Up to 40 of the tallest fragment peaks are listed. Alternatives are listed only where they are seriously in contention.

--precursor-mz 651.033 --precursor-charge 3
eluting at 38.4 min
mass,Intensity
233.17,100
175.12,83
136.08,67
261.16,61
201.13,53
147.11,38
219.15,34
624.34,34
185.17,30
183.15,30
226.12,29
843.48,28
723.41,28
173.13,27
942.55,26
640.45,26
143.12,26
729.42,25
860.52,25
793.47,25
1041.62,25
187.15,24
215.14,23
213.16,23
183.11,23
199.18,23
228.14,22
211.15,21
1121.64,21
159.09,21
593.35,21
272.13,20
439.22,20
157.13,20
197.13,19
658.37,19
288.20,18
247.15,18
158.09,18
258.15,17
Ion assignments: immonium Y 136.08; y1 147.11; a2 233.17; y2-H2O 258.15; b2 261.16; y3 439.22; y5 624.34; y6 723.41; y10 1121.64
Possible sequences: {"LFVDINQGLEVVGKYEK": "strong"}
Modified residues: none | Formula: C90H143N21O27 | Share of listed intensity explained: 32% | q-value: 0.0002 | Neutral mass: 1950.077 Da | Stretches of unproven order: L1-F2, V3-Q7, G8-V11, G13-K14, Y15-E16

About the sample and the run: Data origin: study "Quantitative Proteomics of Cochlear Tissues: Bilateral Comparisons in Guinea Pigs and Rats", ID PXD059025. The study covers Rattus norvegicus and Cavia porcellus. Conditions of this sample: run type: fraction series; material: cochlea (whole tissue); health: healthy; extract: SDS-PAGE in-gel trypsin digest; fraction: gel slice 2. Proteolysis was carried out with trypsin. Acquisition: HCD on Q Exactive.